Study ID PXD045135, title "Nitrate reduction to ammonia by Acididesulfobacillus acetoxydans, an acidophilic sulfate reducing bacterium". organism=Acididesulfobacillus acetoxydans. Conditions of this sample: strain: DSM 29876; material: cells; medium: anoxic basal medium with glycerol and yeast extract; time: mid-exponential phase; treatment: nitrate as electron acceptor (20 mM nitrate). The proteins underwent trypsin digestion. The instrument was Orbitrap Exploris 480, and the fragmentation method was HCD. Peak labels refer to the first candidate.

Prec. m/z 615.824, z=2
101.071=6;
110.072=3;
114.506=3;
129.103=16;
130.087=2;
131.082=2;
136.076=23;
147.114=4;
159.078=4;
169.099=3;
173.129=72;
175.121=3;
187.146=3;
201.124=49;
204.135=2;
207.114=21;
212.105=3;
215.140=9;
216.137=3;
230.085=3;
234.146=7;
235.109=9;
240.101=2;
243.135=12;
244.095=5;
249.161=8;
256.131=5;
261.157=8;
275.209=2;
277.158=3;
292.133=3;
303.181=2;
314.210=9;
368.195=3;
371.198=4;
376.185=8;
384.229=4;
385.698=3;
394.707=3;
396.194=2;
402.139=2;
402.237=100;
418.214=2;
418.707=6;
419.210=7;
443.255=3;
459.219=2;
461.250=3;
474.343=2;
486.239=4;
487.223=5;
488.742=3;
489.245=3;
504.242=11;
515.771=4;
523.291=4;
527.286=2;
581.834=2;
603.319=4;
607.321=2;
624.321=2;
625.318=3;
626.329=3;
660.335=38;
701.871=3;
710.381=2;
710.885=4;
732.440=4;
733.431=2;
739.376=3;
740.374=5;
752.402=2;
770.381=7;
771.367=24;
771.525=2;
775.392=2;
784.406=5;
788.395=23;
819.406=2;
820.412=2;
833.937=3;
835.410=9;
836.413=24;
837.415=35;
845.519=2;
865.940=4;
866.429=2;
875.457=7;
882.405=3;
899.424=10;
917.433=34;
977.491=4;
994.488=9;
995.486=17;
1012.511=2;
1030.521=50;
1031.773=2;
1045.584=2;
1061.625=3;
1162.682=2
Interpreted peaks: imm(Q) at 101.071; y1-H2O at 129.103; y1-NH3 at 130.087; y1 at 147.114; a2 at 173.129; b2 at 201.124; y2 at 204.135; int(LE-CO) at 215.140; int(LE) at 243.135; int(QD) at 244.095; y3 at 261.157; b3 at 314.210; int(LEQ) at 371.198; y4 at 376.185; y8-H2O++ at 385.698; y8++ at 394.707; b4 at 443.255; y9++ at 459.219; y5-H2O at 486.239; y5-NH3 at 487.223; y5 at 504.242; y10++ at 515.771; y6 at 603.319; y7 at 660.335; b7-NH3 at 710.381; y8-H2O at 770.381; y8-NH3 at 771.367; y8 at 788.395; y9-H2O at 899.424; y9 at 917.433; y10-H2O at 1012.511; y10 at 1030.521
Proposed sequence: TVLEQGVQDGGK
Reliability: 0.99
Not ruled out: nothing close
Modified residues: none
Formula: C51H87N15O20
Share of listed intensity explained: 50%
Backbone bonds with an ion: 10 of 11
Organism: Acididesulfobacillus acetoxydans
Measured neutral mass: 1229.633 Da